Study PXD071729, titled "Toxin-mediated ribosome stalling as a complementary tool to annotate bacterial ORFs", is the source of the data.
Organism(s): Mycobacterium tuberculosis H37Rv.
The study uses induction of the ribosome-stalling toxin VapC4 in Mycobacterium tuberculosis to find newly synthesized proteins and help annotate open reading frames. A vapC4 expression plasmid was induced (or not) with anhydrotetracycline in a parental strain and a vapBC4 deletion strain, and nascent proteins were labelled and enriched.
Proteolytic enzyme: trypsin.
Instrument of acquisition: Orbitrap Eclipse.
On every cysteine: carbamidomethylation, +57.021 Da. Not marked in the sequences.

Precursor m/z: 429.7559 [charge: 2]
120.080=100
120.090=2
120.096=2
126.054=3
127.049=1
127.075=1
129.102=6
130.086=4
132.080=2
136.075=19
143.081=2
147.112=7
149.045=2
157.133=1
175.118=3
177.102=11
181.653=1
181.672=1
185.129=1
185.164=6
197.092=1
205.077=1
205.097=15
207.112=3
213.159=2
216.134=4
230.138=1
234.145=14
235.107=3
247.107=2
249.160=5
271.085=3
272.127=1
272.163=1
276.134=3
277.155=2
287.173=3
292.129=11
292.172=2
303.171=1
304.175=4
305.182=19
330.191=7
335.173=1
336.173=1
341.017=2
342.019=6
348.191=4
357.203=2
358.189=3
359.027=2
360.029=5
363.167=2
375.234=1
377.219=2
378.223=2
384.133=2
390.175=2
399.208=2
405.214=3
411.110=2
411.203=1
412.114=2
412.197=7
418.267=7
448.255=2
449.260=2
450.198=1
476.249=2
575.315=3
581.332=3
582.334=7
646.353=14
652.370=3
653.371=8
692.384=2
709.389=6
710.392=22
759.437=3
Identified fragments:
y1	175.12
y3	375.23
y5	575.32
y6	646.35
y7	759.44
b2	213.16
a2	185.16
Peptide: VLAAELSR (90%)
PTMs: none
Formula: C37H67N11O12
Monoisotopic mass: 857.4971 Da
Error: +0.2 ppm
Intensity explained: 8%
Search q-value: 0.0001
From protein: Serine/threonine-protein kinase PknJ (pknJ, P9WI67)
Protein's organism: Mycobacterium tuberculosis
Observed mass: 857.497 Da
Residues the ladder does not order: A4-E5, L6-S7
Looks chimeric with: FGAYIASK (2+), giving y1 147.11, b2 205.10, y2 234.15, b3 276.13, y3 305.18, y4 418.27, y5 581.33, y6 652.37, y7 709.39